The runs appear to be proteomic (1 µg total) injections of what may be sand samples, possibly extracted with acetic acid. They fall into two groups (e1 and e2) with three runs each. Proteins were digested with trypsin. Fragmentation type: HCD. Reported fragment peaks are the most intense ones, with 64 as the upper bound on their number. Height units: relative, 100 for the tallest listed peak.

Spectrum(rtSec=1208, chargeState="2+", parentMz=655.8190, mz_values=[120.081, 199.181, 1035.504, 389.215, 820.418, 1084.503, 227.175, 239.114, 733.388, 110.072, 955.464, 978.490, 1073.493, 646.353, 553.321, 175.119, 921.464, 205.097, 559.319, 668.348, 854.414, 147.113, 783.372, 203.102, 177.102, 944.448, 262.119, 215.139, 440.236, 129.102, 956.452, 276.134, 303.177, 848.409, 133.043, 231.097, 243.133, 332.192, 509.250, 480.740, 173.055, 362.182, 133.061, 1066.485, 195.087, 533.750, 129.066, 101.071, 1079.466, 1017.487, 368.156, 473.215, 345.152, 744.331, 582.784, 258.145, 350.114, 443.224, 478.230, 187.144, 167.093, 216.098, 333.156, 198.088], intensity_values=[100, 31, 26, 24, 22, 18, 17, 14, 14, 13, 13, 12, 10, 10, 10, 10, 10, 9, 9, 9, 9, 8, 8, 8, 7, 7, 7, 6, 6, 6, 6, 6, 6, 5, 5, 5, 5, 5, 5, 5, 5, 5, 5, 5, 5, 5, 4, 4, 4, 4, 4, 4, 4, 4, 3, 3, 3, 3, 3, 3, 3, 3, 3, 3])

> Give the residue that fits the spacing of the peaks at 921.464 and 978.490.
A gap of 57.026 fits glycine (G), residue mass 57.021.

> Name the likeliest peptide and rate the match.
AGFGGTSSSGIGGQK, confident

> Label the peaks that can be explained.
mz,ion
147.113,y1
332.192,y3
389.215,y4
559.319,y6
646.353,y7
733.388,y8
820.418,y9
921.464,y10
978.490,y11
1035.504,y12
129.066,b2
276.134,b3
333.156,b4
129.102,y1-H2O
258.145,y2-NH3
480.740,y11-H2O^2
1017.487,y12-H2O
509.250,y12-H2O^2
582.784,y13-H2O^2
473.215,b6-H2O
101.071,a2
177.102,int(GF-CO)
198.088,int(GGT-H2O)
205.097,int(GF)
216.098,int(GGT)
262.119,int(GFG)
120.081,immonium F